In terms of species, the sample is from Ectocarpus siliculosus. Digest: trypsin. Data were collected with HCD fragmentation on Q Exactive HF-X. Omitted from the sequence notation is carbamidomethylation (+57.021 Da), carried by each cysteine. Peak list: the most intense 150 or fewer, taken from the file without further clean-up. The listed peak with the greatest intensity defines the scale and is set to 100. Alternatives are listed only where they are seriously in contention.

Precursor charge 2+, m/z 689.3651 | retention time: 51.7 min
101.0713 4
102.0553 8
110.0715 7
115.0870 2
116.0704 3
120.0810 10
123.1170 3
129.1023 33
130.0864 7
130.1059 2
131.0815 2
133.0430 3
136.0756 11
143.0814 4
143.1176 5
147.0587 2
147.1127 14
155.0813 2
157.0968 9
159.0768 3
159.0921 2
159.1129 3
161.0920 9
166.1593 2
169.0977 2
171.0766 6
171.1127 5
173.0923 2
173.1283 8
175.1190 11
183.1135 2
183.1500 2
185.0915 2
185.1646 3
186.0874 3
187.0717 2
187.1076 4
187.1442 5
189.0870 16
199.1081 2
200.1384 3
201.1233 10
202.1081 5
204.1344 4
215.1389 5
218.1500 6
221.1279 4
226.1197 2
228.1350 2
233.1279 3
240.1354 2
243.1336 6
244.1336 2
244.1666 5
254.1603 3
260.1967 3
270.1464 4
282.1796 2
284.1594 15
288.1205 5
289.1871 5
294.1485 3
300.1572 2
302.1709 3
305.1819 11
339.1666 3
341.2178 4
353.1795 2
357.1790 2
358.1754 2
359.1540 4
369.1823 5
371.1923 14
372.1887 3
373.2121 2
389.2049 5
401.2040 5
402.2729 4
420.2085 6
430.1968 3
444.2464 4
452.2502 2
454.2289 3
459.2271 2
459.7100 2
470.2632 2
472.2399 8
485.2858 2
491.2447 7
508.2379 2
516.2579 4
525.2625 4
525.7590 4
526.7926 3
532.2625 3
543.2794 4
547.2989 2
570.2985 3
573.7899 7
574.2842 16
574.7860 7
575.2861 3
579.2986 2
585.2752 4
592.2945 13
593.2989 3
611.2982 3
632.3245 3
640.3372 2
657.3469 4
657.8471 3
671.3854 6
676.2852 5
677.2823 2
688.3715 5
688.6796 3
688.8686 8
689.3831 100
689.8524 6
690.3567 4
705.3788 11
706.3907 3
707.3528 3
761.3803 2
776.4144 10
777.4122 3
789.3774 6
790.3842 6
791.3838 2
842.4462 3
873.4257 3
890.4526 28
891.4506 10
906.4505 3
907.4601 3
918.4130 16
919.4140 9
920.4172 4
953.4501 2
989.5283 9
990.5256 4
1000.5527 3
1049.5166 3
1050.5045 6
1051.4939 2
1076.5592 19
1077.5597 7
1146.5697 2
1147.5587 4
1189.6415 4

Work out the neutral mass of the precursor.
The m/z less the proton mass (1.00728), all multiplied by 2, is 1376.716 Da.

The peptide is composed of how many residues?
A total of 14 residues.

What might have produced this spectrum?
TSLSVNALTADGTK (prob. 99%)

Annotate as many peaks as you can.
y1: 147.1127
y3: 305.1819
y4: 420.2085
y5: 491.2447
y6: 592.2945
y7: 705.3788
y8: 776.4144
y9: 890.4526
y10: 989.5283
y11: 1076.5592
y12: 1189.6415
b2: 189.0870
b3: 302.1709
b4: 389.2049
y1-H2O: 129.1023
y1-NH3: 130.0864
y6-H2O: 574.2842
y9-NH3: 873.4257
b2-H2O: 171.0766
b3-H2O: 284.1594
b4-H2O: 371.1923
b5-H2O: 470.2632
a2: 161.0920
int TAD: 288.1205
int SVNA: 372.1887
int LTAD: 401.2040
y1-H2O iso1: 130.1059
y6-H2O iso1: 575.2861
y6 iso1: 593.2989
y8 iso1: 777.4122
y9 iso1: 891.4506
y10 iso1: 990.5256
y11 iso1: 1077.5597

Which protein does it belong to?
Uncharacterized protein (Esi_0182_0044, D8LGZ6), residues 286 to 299.